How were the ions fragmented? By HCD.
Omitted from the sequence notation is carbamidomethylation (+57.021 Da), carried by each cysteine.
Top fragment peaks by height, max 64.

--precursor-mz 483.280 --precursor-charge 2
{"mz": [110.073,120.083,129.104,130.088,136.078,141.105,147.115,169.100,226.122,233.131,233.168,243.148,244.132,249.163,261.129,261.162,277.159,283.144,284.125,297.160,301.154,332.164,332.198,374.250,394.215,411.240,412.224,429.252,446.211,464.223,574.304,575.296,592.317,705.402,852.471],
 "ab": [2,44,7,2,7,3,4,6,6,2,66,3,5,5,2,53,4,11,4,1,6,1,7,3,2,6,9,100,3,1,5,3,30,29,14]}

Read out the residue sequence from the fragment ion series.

Precursor m/z 483.280, charge 2+, neutral mass 964.545 Da.

y ladder from the C-terminus, baseline water + proton = 19.018:
y1 147.115: +128.097 = K
y3 332.198: +185.083 = maybe A + N, or G + Q; order not shown
y4 429.252: +97.054 = P
y5 592.317: +163.065 = Y
y7 852.471: +260.154 = maybe F + L/I; order not shown
Interval from the last y ion to the full peptide (MH+): 113.08 = L/I

b series from the N-terminal end, starting value H+ (1.007):
b2 261.162: +260.155 = maybe F + L/I; order not shown
b3 374.250: +113.088 = L/I
b? 705.402: +331.152 = a gap, not read here
MH+ less water exceeds the last b ion by 242.14, corresponding to maybe E + L/I, or K + N; order not shown

Across the two ladders, b 261.162 to the complement of y 852.471: 147.07 = F
Across the two ladders, b 705.402 to the complement of y 332.198: 71.04 = A
Across the two ladders, b 705.402 to the complement of y 147.115: 114.04 = N

IFLYPANK matches; calculated mass 964.538 Da. Note that the steps do not separate L from I.

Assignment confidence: 0.99
Peak identities:
120.083	immonium F
129.104	y1-H2O
130.088	y1-NH3
136.078	immonium Y
141.105	internal PA-CO
147.115	y1
169.100	internal PA
233.131	internal YP-CO
233.168	a2
243.148	b2-H2O
244.132	y2-NH3
249.163	internal LY-CO
261.129	internal YP
261.162	b2
277.159	internal LY
283.144	internal PAN
332.164	internal YPA
332.198	y3
374.250	b3
411.240	y4-H2O
412.224	y4-NH3
429.252	y4
446.211	internal YPAN
575.296	y5-NH3
592.317	y5
705.402	b6
852.471	y7